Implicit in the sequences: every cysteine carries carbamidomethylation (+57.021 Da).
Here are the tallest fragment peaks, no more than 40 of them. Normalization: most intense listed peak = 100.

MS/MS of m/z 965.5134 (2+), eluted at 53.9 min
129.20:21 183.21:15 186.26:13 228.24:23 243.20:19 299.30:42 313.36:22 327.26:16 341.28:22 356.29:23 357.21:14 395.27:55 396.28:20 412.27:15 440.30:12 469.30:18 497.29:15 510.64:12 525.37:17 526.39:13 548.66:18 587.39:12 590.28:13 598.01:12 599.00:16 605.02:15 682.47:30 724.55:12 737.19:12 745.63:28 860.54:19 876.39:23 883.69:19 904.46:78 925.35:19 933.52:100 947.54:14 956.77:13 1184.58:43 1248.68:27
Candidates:
  VGGLLGGKPGVSVFHM[Oxidation]GSSK | high, 90%
Modified residues: oxidation on M16
Error: -1.0 ppm
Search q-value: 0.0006
Order not shown by the fragments: V1-L4, G7-K8, P9-H15, M16-K20
Annotation:
m/z 525.37: y5
m/z 1248.68: y12
m/z 327.26: b4
m/z 440.30: b5
m/z 497.29: b6
m/z 682.47: b8
m/z 186.26: a3
m/z 299.30: a4
m/z 412.27: a5
m/z 469.30: a6
m/z 129.20: a2 or y1-H2O
m/z 956.77: parent-H2O²⁺

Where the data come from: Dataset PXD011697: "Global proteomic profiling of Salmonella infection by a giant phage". The digesting enzyme was trypsin. Note that the instrument was Orbitrap Fusion Lumos. Low-resolution MS/MS; allow 0.5 m/z on fragment masses.